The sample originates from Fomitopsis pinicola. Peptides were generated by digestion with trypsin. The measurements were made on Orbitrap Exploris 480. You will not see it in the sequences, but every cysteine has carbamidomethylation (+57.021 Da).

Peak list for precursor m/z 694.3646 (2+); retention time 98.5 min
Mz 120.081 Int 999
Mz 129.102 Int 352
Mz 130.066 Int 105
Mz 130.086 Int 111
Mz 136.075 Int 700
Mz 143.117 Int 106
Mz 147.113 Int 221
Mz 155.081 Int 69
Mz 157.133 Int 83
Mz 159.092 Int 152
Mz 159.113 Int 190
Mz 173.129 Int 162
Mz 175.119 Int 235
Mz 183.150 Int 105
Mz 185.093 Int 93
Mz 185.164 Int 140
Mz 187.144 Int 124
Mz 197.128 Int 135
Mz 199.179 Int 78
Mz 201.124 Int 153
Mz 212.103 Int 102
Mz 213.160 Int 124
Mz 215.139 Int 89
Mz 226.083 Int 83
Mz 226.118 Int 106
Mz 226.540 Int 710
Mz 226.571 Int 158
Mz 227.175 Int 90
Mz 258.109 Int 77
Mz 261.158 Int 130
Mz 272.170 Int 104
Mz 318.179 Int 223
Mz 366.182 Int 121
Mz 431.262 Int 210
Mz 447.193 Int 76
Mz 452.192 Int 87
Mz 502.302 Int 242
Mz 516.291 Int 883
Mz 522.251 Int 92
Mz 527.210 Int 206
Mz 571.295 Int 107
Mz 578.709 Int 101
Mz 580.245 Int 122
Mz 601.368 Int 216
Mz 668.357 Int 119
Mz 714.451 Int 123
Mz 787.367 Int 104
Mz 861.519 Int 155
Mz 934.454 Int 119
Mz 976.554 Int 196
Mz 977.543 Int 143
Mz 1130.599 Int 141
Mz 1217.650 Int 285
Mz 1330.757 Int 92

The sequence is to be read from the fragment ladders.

Precursor (2+) at m/z 694.3646: neutral mass 1386.715 Da.

We read the y series from the C-terminus, starting from water plus a proton (19.018):
y1 147.113: +128.095 = K
y(n) 261.158: +114.045 = possibly N, or G + G
y(n) 318.179: +57.021 = G
y(n) 431.262: +113.083 = L/I
y(n) 502.302: +71.040 = A
y(n) 601.368: +99.066 = V
y(n) 714.451: +113.083 = L/I
y(n) 861.519: +147.068 = F
y(n) 976.554: +115.035 = D
What remains between the final y ion and the whole peptide (MH+)? 411.17 = a stretch of undetermined residues

From the N-terminus, the b series, with one proton (1.007) as its origin:
b(n) 226.083: +225.076 = a stretch of undetermined residues
b(n) 527.210: +301.127 = a stretch of undetermined residues
b(n) 787.367: +260.157 = tentatively F + L/I, order unknown

From b 226.083, y 976.554 and the neutral mass: 186.09 = tentatively W, or S + V, order unknown

Partial sequence: <gap 225.076><gap 186.09>DFLVALG<gap 114.045>K. L stands for leucine or isoleucine, which have the same mass.

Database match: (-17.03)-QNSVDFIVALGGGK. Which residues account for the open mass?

Gap 225.076 -> (-17.03)-QN (225.075)
Gap 186.09 -> SV (186.100)
Gap 114.045 -> GG (114.043)
The peptide's calculated mass is 1386.714 Da.

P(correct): 99%
Matched peaks: 120.081 imm. F, 129.102 y1-H2O, 130.086 y1-NH3, 147.113 y1, 226.083 b2, 261.158 y3, 318.179 y4, 431.262 y5, 502.302 y6, 527.210 b5, 601.368 y7, 714.451 y8, 787.367 b7, 861.519 y9, 976.554 y10